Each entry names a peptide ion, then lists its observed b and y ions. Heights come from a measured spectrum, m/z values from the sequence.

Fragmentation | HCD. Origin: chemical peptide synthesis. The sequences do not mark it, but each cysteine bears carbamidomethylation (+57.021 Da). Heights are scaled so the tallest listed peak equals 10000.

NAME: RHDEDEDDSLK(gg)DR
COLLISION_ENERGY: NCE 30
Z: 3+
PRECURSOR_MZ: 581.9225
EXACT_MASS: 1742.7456
Peak m/z;Int.;assignment
175.119;1700;y1
269.622;900;b4 2+
290.146;3899;y2
294.167;500;b2
323.188;1000;y4 2+
327.136;5098;b5 2+
366.704;1600;y5 2+
391.657;3301;b6 2+
409.194;1801;b3
424.217;600;y6 2+
449.170;4700;b7 2+
506.684;6401;b8 2+
532.284;10000;y3
538.237;1801;b4
550.200;3301;b9 2+
645.368;5098;y4
653.264;3899;b5
732.400;4600;y5
782.306;2300;b6
847.427;2500;y6
897.333;2100;b7
962.454;2300;y7
1012.360;2300;b8
1099.392;2100;b9
END

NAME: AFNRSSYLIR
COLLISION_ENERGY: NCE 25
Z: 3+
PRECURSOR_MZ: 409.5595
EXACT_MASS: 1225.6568
Peak m/z;Int.;assignment
175.119;500;y1
219.113;400;b2
282.679;100;y4 2+
288.203;900;y2
401.287;1400;y3
447.761;300;y7 2+
504.783;10000;y8 2+
564.350;700;y4
578.317;5000;y9 2+
651.382;300;y5
663.321;400;b6
738.414;200;y6
826.384;300;b7
END

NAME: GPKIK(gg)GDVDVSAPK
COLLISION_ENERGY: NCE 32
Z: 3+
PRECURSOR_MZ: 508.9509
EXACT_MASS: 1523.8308
Peak m/z;Int.;assignment
147.113;900;y1
155.081;1200;b2
244.166;10000;y2
251.155;100;y5 2+
283.176;1600;b3
315.203;1500;y3
319.703;1200;b5 2+
348.214;200;b6 2+
358.203;100;y7 2+
396.261;2600;b4
402.235;4800;y4
405.727;1100;b7 2+
455.261;400;b8 2+
501.303;3999;y5
512.775;900;b9 2+
562.309;100;b10 2+
565.296;800;y10 2+
605.825;100;b11 2+
616.330;8198;y6
621.838;300;y11 2+
638.398;1200;b5
641.344;100;b12 2+
685.886;1200;y12 2+
695.420;400;b6
715.398;2100;y7
734.412;400;y13 2+
810.447;1300;b7
830.425;800;y8
887.447;2000;y9
909.515;400;b8
1024.542;600;b9
1129.585;100;y10
END

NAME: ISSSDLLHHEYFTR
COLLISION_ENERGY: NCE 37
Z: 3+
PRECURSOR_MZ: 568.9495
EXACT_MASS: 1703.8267
Peak m/z;Int.;assignment
175.119;2400;y1
201.123;3000;b2
276.167;800;y2
288.155;200;b3
375.187;900;b4
423.235;1300;y3
426.704;3101;y6 2+
490.214;1400;b5
495.233;6602;y7 2+
551.775;1400;y8 2+
586.298;3799;y4
603.298;500;b6
608.317;1899;y9 2+
665.831;900;y10 2+
709.347;1200;y11 2+
715.341;4600;y5
752.863;2600;y12 2+
796.379;3999;y13 2+
852.400;10000;y6
989.459;6899;y7
1102.543;2000;y8
1215.627;300;y9
1330.654;200;y10
1417.686;100;y11
END

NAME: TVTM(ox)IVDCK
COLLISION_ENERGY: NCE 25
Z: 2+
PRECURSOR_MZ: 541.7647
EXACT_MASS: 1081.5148
Peak m/z;Int.;assignment
147.113;400;y1
201.123;5601;b2
302.171;900;b3
307.143;3301;y2
391.183;200;y6 2+
422.170;2300;y3
441.707;9800;y7 2+
449.206;700;b4
491.241;500;y8 2+
521.239;2600;y4
562.291;700;b5
634.323;2800;y5
661.359;300;b6
776.386;300;b7
781.358;1801;y6
882.406;10000;y7
981.474;100;y8
END

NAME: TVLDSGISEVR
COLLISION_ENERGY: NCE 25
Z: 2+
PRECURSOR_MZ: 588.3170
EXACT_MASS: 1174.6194
Peak m/z;Int.;assignment
175.119;300;y1
201.123;10000;b2
274.187;600;y2
314.207;1300;b3
374.203;200;y7 2+
403.230;300;y3
429.234;700;b4
488.259;2000;y9 2+
490.262;2000;y4
516.266;300;b5
537.793;200;y10 2+
573.288;200;b6
603.346;600;y5
660.367;1600;y6
686.372;200;b7
747.400;2500;y7
862.427;3701;y8
975.511;7402;y9
END

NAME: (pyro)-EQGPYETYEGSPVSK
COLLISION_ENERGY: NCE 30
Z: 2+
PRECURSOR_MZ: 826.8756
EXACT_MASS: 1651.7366
Peak m/z;Int.;assignment
147.113;1400;y1
234.145;3999;y2
297.119;3000;b3
394.172;3401;b4
430.266;9302;y4
517.298;1400;y5
557.235;3301;b5
574.320;4800;y6
678.820;1899;y12 2+
686.278;1300;b6
703.362;4299;y7
787.326;1300;b7
866.425;5498;y8
967.473;10000;y9
1096.516;4500;y10
1259.579;1100;y11
END

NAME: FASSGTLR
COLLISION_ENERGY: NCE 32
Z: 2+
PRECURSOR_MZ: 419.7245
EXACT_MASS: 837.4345
Peak m/z;Int.;assignment
175.119;900;y1
219.113;2200;b2
288.203;200;y2
306.145;200;b3
389.251;300;y3
446.272;1200;y4
533.304;1700;y5
620.336;10000;y6
691.373;3701;y7
END

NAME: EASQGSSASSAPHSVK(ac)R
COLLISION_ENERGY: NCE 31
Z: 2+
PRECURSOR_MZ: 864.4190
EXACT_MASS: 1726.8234
Peak m/z;Int.;assignment
175.119;700;y1
345.224;600;y2
444.293;500;y3
531.325;1700;y4
656.834;700;y13 2+
720.863;500;y14 2+
764.379;2500;y15 2+
765.437;10000;y6
836.474;2100;y7
923.506;3000;y8
1010.538;4199;y9
1081.575;2700;y10
1168.607;3401;y11
1197.513;400;b13
1255.639;1801;y12
1312.660;3799;y13
END

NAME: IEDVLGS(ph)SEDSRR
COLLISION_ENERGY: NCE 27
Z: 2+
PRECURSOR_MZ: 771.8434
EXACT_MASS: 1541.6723
Peak m/z;Int.;assignment
175.119;3201;y1
243.134;2500;b2
331.220;2500;y2
358.161;9102;b3
457.229;6802;b4
487.190;1700;y8 2+
543.732;2300;y9 2+
570.313;3101;b5
593.267;3899;y10 2+
650.780;3401;y11 2+
916.352;1500;y7
973.373;10000;y8
1086.458;3999;y9
END

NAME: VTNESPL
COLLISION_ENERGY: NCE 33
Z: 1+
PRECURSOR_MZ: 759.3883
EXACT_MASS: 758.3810
Peak m/z;Int.;assignment
201.123;800;b2
229.155;10000;y2
315.166;1400;b3
316.187;2400;y3
444.209;1700;b4
531.241;1600;b5
END

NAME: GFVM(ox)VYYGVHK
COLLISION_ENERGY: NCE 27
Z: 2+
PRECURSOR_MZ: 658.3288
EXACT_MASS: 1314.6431
Peak m/z;Int.;assignment
147.113;1400;y1
205.097;4700;b2
284.172;3799;y2
304.166;4700;b3
383.240;600;y3
440.262;2900;y4
451.201;3899;b4
506.750;4399;y8 2+
550.269;1801;b5
556.284;7900;y9 2+
603.325;4099;y5
629.818;900;y10 2+
713.333;800;b6
766.388;10000;y6
865.457;8398;y7
876.396;500;b7
933.417;300;b8
1012.492;7500;y8
1032.486;400;b9
1111.560;1600;y9
1169.545;700;b10
END